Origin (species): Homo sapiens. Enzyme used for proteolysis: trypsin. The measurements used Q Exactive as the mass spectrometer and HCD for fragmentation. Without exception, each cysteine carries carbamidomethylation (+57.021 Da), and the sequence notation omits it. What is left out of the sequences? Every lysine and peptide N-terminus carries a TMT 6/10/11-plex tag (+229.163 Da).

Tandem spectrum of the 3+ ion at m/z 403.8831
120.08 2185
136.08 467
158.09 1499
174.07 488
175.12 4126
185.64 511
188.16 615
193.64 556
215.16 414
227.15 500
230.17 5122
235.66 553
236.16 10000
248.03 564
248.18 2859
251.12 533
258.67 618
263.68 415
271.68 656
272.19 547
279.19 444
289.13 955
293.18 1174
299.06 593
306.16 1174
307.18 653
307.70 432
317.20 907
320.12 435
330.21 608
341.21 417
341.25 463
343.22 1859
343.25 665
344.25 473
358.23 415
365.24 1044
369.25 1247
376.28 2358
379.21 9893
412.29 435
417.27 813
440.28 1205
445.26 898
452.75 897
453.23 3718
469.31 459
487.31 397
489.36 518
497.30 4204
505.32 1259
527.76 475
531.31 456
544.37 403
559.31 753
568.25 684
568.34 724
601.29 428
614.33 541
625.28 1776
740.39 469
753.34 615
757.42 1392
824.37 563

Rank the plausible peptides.
RAGAGDFMR
P(correct): 99%

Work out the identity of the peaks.
120.08 [imm(F)], 158.09 [y1-NH3], 175.12 [y1], 193.64 [b1^2], 230.17 [tag ion], 289.13 [y2-NH3], 306.16 [y2], 320.12 [int(GDF)], 379.21 [b6^2], 440.28 [b2-NH3], 452.75 [b7^2], 453.23 [y3], 497.30 [b3-NH3], 568.25 [y4], 568.34 [b4-NH3], 625.28 [y5], 740.39 [b6-NH3], 753.34 [y7], 757.42 [b6], 824.37 [y8]

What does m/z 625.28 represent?
For m/z 625.28, the assignment is y5: the last 5 residues (GDFMR), charge 1+.